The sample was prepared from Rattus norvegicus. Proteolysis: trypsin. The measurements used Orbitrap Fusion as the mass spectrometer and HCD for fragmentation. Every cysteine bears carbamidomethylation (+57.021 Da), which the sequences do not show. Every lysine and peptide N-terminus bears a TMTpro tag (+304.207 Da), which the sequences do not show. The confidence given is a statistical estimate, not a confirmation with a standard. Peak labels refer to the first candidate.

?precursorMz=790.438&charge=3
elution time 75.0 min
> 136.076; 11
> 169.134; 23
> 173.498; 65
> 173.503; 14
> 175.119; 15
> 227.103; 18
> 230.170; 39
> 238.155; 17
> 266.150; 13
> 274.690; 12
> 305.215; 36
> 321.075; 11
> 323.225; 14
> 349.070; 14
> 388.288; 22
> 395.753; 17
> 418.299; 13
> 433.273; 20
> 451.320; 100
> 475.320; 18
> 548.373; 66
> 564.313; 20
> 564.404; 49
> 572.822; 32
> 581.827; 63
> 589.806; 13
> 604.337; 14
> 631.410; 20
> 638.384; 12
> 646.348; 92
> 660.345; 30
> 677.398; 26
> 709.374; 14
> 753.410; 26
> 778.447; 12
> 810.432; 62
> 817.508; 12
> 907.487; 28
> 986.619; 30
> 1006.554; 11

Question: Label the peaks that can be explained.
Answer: y1 +K at 451.320, y2 +L at 564.404, y4++ +PE at 395.753, y6 +PV at 986.619, y14+++ at 646.348, b1 +Q at 433.273, b2 +M at 564.313, b3 +L at 677.398, b4 +T at 778.447, b5 +E at 907.487, cleaved tag at 305.215

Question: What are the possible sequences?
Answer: QMLTESM[+15.9949]LEPVPELK, probability 0.99